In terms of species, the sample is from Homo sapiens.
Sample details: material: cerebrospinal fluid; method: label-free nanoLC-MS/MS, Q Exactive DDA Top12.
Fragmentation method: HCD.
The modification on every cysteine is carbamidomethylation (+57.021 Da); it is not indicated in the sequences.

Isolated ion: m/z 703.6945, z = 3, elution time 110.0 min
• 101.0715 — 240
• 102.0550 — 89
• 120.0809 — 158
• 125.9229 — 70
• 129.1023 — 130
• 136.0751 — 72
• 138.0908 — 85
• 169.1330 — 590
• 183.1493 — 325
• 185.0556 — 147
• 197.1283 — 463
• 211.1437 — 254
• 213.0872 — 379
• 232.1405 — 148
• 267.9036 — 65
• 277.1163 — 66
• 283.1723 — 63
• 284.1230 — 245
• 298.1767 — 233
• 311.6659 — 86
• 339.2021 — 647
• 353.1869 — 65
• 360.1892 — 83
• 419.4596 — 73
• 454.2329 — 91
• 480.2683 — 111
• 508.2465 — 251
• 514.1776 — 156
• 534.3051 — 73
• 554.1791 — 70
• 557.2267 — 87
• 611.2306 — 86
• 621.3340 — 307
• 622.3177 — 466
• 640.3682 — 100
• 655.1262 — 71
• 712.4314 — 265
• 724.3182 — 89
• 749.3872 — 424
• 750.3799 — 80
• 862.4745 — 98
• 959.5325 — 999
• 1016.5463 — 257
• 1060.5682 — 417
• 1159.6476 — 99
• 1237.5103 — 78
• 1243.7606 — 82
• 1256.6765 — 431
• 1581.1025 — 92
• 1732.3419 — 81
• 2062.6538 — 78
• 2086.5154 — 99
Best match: DDPDAPLQPVTPLQLFEGR isolated at M+1 [90%]
Calculated mass: 2107.0586 Da; Precursor neutral mass: 2108.062 Da (M+1 peak); Stretches of unproven order: D1-A5, Q8-P9, F16-E17, G18-R19
Identified fragments:
232.1405 → y2
508.2465 → y4
621.3340 → y5
749.3872 → y6
862.4745 → y7
959.5325 → y8
480.2683 → y8(2+)
1060.5682 → y9
1159.6476 → y10
514.1776 → b5
611.2306 → b6
724.3182 → b7
284.1230 → PDA internal
298.1767 → PVT internal
339.2021 → PLQ internal
622.3177 → PDAPLQ internal
101.0715 → immonium Q
102.0550 → immonium E
120.0809 → immonium F